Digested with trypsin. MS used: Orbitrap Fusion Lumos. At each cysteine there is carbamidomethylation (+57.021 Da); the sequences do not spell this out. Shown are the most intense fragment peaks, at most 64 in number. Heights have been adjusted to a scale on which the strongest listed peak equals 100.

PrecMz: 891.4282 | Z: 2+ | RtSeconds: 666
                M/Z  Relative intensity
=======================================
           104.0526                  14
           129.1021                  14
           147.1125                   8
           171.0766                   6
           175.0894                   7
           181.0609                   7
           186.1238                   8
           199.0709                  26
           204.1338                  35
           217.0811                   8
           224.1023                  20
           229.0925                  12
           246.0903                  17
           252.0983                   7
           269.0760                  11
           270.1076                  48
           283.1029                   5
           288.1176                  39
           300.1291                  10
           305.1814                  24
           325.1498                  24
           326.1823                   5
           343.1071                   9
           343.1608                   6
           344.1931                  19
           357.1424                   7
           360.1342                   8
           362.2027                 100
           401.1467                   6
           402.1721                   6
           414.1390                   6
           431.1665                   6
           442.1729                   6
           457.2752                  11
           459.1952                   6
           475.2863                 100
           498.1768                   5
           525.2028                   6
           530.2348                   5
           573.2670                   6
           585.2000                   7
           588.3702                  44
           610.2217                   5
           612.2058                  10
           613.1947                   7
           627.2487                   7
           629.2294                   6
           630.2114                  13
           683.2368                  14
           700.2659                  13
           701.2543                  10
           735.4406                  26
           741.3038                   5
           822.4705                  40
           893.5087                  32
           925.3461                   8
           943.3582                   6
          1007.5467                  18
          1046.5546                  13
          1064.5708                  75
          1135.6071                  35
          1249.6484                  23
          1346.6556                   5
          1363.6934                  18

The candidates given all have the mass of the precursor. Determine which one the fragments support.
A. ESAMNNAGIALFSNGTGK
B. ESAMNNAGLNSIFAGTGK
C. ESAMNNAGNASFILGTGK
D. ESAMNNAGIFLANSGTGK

C, which is ESAMNNAGNASFILGTGK. Match counts for b and y ions: 11 for A, 11 for B, 16 for C and 11 for D.

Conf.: 0.99
Assigned peaks: imm M = 104.0526; y1-H2O = 129.1021; y1 = 147.1125; y2-H2O = 186.1238; b2-H2O = 199.0709; y2 = 204.1338; b2 = 217.0811; int NN = 229.0925; int MN = 246.0903; b3-H2O = 270.1076; b3 = 288.1176; int NNA = 300.1291; y3 = 305.1814; y4-H2O = 344.1931; int MNN = 360.1342; y4 = 362.2027; b4-H2O = 401.1467; int AMNN = 431.1665; y5-H2O = 457.2752; y5 = 475.2863; y6 = 588.3702; b6-H2O = 629.2294; b6-NH3 = 630.2114; b7-H2O = 700.2659; b7-NH3 = 701.2543; y7 = 735.4406; y8 = 822.4705; y9 = 893.5087; b10-NH3 = 943.3582; y10 = 1007.5467; y11-H2O = 1046.5546; y11 = 1064.5708; y12 = 1135.6071; y13 = 1249.6484; y14-NH3 = 1346.6556; y14 = 1363.6934